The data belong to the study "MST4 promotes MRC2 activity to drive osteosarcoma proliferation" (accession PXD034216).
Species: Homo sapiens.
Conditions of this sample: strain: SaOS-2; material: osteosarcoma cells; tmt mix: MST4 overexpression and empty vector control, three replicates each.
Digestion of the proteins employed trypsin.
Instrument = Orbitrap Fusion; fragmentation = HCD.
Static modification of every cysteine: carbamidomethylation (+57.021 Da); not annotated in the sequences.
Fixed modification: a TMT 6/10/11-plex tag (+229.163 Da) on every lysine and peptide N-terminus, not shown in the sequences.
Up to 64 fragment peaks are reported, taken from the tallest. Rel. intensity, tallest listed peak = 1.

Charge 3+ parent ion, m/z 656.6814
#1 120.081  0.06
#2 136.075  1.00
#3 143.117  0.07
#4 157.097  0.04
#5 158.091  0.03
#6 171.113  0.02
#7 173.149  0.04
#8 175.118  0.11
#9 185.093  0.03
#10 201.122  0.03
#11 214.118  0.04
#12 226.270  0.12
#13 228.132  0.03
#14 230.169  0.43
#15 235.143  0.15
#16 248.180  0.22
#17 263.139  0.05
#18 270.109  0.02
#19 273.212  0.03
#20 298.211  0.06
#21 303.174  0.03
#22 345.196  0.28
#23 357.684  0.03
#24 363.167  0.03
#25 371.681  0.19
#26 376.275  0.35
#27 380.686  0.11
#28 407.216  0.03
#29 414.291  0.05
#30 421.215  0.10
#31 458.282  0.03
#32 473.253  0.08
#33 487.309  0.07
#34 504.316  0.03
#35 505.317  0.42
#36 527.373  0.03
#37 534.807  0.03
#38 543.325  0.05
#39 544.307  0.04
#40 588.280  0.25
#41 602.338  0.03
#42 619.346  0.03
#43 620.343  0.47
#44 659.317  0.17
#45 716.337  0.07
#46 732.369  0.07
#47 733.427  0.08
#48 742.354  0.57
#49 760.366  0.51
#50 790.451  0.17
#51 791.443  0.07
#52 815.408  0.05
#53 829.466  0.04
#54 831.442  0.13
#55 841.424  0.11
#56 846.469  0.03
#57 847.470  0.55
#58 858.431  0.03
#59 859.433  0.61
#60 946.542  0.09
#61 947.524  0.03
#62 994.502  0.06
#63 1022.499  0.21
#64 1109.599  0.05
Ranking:
#1 N(deam)QDATVYVGGLDEK | 0.99
Monoisotopic mass: 1967.0253 Da
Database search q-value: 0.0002
Protein match: Splicing factor 3B subunit 4 (SF3B4, Q15427)
Observed mass: 1967.022 Da
Residues the ladder does not order: none
Peak identities: 376.275 y1; 505.317 y2; 620.343 y3; 733.427 y4; 790.451 y5; 847.470 y6; 946.542 y7; 1109.599 y8; 345.196 b1; 473.253 b2; 588.280 b3; 659.317 b4; 760.366 b5; 859.433 b6; 1022.499 b7; 487.309 y2-H2O; 602.338 y3-H2O; 829.466 y6-H2O; 742.354 b5-H2O; 841.424 b6-H2O; 732.369 a5; 831.442 a6; 994.502 a7; 143.117 int(GL-CO); 157.097 int(VG); 171.113 int(GL); 201.122 int(TV); 214.118 int(VGG); 228.132 int(GGL); 235.143 int(VY-CO); 263.139 int(VY); 136.075 imm Y; 230.169 tag ion